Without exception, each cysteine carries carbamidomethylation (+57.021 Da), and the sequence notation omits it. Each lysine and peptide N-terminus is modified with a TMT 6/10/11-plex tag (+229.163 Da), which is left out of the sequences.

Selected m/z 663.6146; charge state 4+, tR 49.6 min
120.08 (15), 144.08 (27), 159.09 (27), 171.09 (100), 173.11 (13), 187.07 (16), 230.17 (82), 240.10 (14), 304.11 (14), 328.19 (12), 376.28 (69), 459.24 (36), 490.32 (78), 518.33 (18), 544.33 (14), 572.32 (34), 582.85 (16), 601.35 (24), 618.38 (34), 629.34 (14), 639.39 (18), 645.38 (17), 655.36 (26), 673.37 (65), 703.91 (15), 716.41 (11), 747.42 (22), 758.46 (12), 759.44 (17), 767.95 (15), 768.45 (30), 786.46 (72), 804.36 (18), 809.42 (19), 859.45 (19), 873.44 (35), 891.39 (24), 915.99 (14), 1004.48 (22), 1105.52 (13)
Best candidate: ENESDSLIQELETSNKK
Conf.: 0.99
Modifications: only the fixed ones; Monoisotopic mass: 2650.4270 Da; Precursor error: +0.9 ppm; Matched intensity: 26%; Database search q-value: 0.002
What each peak is: 230.17 whole tag, 376.28 y1, 518.33 y5²⁺, 582.85 y6²⁺, 639.39 y7²⁺, 703.91 y8²⁺, 767.95 y9²⁺, 804.36 b5, 891.39 b6, 1004.48 b7

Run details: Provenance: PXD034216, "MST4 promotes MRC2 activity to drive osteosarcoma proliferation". The sample is from Homo sapiens. The study examines how the kinase MST4 drives osteosarcoma cell proliferation. SaOS-2 osteosarcoma cells overexpressing MST4 were compared with empty-vector control cells (three dish replicates each) by TMT-labelled quantitative proteomics, with follow-up PRM validation and siRNA knockdown of candidate proteins. Sample conditions: strain: SaOS-2; material: osteosarcoma cells; tmt mix: MST4 overexpression and empty vector control, three replicates each. Digested with trypsin. The mass spectrometer used was Orbitrap Fusion, with HCD as the fragmentation method.